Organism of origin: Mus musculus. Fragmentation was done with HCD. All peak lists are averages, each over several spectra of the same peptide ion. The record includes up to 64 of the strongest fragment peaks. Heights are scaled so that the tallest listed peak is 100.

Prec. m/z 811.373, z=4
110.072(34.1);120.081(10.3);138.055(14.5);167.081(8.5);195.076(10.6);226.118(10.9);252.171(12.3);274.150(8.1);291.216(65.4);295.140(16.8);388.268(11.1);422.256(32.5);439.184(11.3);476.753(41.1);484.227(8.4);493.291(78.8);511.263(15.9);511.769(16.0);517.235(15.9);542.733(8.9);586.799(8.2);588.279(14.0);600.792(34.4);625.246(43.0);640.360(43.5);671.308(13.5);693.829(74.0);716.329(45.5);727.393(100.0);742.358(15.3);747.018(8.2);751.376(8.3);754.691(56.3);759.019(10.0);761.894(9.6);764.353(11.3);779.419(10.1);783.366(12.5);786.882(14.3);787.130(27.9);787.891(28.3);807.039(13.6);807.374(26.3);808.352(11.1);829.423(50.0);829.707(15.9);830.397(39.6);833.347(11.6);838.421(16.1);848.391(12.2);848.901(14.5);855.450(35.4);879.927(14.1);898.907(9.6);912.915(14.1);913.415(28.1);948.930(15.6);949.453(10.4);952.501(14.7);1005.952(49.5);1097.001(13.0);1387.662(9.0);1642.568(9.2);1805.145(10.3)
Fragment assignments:
m/z 291.216: y1+
m/z 422.256: y2+
m/z 493.291: y3+
m/z 640.360: y4+
m/z 727.393: y5+
m/z 855.450: y6+
m/z 952.501: y7+
m/z 476.753: y7++
m/z 274.150: b1+
m/z 517.235: b3+
m/z 588.279: b4+
m/z 716.329: b5+
m/z 829.423: b6+
m/z 600.792: b9++
m/z 693.829: b11++
m/z 742.358: b12++
m/z 848.391: b14++
m/z 912.915: b15++
m/z 1005.952: b17++
m/z 838.421: y6-NH3+
m/z 511.263: y8-H3PO4++
m/z 879.927: y15-H3PO4++
m/z 1097.001: b19-H3PO4++
m/z 786.882: p-H3PO4++++
m/z 226.118: int(PQ)
m/z 439.184: int(EPPD)
m/z 625.246: int(PPDEAD)
m/z 110.072: immonium H
m/z 120.081: immonium F
m/z 511.769: y8-H3PO4++ iso1
m/z 787.130: p-H3PO4++++ iso1
m/z 848.901: b14++ iso1
m/z 913.415: b15++ iso1
Proposed peptide: [+144.1021]-ENEAQLPHHGEPPDEADLS[+79.9663]PQSFAMK[+144.1021] 99%
PTMs: an iTRAQ 4-plex tag on the N-terminus, phosphorylation on S19 and an iTRAQ 4-plex tag on K26
Theoretical neutral mass: 3241.4631 Da
Matched intensity: 69%
Bond coverage: 18 of 25
Order taken from the database: N2-E3, P7-H9, G10-E11, P13-D14, A16-D17, L18-S19